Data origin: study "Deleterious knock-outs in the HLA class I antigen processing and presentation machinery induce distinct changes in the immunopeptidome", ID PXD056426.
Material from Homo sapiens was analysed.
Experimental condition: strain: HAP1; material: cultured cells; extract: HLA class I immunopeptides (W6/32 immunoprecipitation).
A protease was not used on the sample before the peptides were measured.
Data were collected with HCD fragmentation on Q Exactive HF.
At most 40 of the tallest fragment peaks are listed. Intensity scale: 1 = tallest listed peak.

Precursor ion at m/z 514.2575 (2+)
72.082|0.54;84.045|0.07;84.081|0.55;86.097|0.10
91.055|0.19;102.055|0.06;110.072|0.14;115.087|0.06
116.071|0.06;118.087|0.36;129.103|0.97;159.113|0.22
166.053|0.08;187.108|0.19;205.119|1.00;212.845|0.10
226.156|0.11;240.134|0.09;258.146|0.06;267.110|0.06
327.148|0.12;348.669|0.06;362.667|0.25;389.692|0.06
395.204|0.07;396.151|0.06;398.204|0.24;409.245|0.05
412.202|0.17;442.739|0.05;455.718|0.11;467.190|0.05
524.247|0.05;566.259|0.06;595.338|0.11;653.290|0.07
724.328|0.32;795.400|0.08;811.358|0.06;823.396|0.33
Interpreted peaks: 118.09 (y1+ +V), 205.12 (y2+ +S), 258.15 (b2+ +KE), 395.20 (b3+ +H), 524.25 (b4+ +E), 653.29 (b5+ +E), 327.15 (b5++), 724.33 (b6+ +A), 362.67 (b6++), 823.40 (b7+ +V), 412.20 (b7++), 455.72 (b8++ +S), 187.11 (y2-H2O+), 240.13 (b2-H2O+), 795.40 (a7+), 267.11 (int. EH), 396.15 (int. EHE), 467.19 (int. HEEA), 72.08 (immonium V), 84.05 (immonium E-H2O), 84.08 (immonium K-NH3), 102.06 (immonium E), 110.07 (immonium H)
Interpretation: KEHEEAVSV, 99%
Mods: none; Elemental formula: C43H70N12O17; Precursor error: +2.2 ppm; Cleavages seen: 7 of 8; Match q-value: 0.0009; Organism: Homo sapiens; Observed mass: 1026.500 Da